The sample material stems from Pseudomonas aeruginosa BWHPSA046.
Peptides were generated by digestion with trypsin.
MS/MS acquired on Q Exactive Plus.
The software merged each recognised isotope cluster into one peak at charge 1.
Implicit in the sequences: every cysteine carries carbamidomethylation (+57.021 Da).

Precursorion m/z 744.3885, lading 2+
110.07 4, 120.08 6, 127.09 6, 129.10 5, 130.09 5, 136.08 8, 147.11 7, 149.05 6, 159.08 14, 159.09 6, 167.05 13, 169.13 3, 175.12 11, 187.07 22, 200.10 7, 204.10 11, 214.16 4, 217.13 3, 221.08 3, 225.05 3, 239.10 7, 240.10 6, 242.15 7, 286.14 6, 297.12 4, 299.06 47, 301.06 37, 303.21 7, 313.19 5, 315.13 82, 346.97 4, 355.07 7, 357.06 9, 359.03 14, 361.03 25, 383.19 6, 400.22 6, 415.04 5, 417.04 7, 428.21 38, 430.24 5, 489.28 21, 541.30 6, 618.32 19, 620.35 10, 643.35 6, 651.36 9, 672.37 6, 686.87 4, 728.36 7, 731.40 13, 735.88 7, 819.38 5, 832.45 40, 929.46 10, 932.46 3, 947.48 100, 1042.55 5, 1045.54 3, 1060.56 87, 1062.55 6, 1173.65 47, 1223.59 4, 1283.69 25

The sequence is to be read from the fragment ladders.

The uncharged mass of the precursor at m/z 744.3885 (2+) is 1486.762 Da.

Here is the y series, read from the C-terminus and starting from water plus a proton (19.018):
y1 147.11: +128.09 = K
y2 303.21: +156.10 = R
y ion 489.28: +186.07 = a gap consistent with W, or A + D, or E + G
y ion 618.32: +129.04 = E
y ion 731.40: +113.08 = L/I
y ion 832.45: +101.05 = T
y ion 947.48: +115.03 = D
y ion 1060.56: +113.08 = L/I
y ion 1173.65: +113.09 = L/I
Spacing between the final y ion and MH+: 314.12 = a gap consistent with Q + W

b ladder (N-terminus first), start = proton (1.007):
b ion 187.07: +186.06 = a gap consistent with W, or A + D, or E + G
b ion 315.13: +128.06 = Q
b ion 428.21: +113.08 = L/I
b ion 541.30: +113.09 = L/I

The steps fix <gap 186.06>QLLDTLE<gap 186.07>RK, where a mass stands for residues that they leave open. Any L could be I.

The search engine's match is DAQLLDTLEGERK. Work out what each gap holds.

186.06: DA, 186.064 by calculation
186.07: GE, 186.064 by calculation
Total: 1486.763 Da calculated, 1486.762 Da from the precursor.

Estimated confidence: near certain, 99%
Annotated peaks:
* 129.10 = y1-H2O
* 130.09 = y1-NH3
* 147.11 = y1
* 159.08 = a2
* 187.07 = b2
* 200.10 = int. AQ
* 214.16 = int. QL-CO
* 242.15 = int. QL
* 297.12 = b3-H2O
* 303.21 = y2
* 313.19 = int. AQL
* 315.13 = b3
* 400.22 = a4
* 428.21 = b4
* 489.28 = y4
* 541.30 = b5
* 618.32 = y5
* 651.36 = y11++
* 686.87 = y12++
* 731.40 = y6
* 735.88 = prec-NH3++
* 832.45 = y7
* 929.46 = y8-H2O
* 947.48 = y8
* 1042.55 = y9-H2O
* 1060.56 = y9
* 1173.65 = y10
* 1283.69 = y11-H2O